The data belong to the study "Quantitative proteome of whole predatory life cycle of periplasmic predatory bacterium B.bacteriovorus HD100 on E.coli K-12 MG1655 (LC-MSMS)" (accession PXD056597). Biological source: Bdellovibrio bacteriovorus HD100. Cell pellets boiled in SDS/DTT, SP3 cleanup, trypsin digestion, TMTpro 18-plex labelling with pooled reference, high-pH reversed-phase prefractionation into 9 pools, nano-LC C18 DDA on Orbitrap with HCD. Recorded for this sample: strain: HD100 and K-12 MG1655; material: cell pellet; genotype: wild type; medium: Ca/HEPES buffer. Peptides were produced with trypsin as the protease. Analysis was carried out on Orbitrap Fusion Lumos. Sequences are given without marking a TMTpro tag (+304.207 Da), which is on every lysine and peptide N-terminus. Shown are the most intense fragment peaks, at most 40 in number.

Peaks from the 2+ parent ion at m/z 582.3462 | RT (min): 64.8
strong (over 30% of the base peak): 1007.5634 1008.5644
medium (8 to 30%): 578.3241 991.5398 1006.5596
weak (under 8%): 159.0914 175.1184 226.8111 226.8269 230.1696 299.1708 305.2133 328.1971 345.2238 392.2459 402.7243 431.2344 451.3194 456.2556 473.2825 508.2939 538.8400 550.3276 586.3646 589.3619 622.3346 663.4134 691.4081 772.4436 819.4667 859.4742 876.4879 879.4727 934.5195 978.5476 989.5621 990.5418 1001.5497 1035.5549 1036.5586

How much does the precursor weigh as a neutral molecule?
Subtract 1.00728 from the m/z and multiply the result by 2: 1162.678 Da.

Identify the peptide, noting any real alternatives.
SWIQGIR, 0.95

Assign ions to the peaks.
159.09: Imm-W; 175.12: y1; 299.17: int(IQG); 305.21: cleaved tag; 328.20: y3-NH3; 345.22: y3; 392.25: b1; 456.26: y4-NH3; 473.28: y4; 550.33: a2; 578.32: b2; 586.36: y5; 663.41: a3; 691.41: b3; 772.44: y6; 819.47: b4; 876.49: b5; 989.56: b6